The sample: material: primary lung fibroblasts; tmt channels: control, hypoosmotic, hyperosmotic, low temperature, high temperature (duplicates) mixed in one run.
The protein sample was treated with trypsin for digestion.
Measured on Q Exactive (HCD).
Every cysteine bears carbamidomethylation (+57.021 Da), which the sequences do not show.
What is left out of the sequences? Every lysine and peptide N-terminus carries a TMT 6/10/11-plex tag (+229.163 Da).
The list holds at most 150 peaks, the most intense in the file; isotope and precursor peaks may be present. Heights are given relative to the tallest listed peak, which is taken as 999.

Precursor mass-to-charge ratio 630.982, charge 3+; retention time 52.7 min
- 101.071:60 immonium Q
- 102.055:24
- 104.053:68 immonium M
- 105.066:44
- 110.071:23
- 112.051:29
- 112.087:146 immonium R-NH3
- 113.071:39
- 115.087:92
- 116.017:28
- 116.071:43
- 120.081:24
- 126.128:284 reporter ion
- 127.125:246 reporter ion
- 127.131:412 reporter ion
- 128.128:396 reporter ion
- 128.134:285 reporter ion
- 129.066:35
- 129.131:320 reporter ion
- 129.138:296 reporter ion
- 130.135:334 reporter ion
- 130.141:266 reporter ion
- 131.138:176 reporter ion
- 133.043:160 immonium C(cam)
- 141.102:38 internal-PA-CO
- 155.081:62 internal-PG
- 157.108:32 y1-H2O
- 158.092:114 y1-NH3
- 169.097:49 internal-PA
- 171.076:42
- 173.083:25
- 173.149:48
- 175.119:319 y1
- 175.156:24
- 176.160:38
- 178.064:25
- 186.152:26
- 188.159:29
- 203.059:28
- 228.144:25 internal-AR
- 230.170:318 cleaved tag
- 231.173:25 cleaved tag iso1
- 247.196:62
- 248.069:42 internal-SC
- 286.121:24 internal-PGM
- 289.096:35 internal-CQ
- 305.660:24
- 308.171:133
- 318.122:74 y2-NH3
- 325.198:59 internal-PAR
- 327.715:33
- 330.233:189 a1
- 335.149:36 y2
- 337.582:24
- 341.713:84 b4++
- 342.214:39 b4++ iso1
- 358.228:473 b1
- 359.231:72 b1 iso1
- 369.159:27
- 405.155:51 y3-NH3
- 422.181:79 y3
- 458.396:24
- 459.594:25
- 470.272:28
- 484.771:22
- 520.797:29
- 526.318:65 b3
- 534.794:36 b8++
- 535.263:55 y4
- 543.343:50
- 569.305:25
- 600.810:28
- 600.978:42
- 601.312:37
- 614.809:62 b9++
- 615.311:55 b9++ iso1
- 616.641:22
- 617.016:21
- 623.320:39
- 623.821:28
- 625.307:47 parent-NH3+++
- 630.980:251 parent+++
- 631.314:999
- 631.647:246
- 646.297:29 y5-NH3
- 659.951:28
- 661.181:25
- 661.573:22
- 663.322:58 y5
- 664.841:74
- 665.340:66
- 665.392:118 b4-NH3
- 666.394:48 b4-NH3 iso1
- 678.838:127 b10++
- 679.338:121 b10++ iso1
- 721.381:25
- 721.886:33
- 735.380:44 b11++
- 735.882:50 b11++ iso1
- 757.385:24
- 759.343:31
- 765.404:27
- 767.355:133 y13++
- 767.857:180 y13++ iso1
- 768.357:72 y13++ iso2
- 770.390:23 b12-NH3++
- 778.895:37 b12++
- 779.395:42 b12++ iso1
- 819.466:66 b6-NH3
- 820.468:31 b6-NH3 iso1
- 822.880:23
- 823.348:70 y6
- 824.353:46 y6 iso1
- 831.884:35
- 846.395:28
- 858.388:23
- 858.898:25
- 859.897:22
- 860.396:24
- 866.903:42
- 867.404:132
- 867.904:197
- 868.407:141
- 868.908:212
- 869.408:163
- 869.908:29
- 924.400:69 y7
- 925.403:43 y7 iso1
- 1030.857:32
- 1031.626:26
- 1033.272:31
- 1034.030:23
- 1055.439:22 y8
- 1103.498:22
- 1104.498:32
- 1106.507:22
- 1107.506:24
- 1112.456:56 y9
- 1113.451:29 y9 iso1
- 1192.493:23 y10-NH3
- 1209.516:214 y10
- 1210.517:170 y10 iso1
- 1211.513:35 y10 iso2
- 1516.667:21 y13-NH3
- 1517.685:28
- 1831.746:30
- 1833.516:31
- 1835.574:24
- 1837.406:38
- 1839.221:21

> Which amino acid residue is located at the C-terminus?
That is arginine (R).

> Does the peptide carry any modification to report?
No, nothing to report.

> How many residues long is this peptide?
Number of residues: 14.

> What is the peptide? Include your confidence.
QPARPGMTCQLSCR [very high, 99%]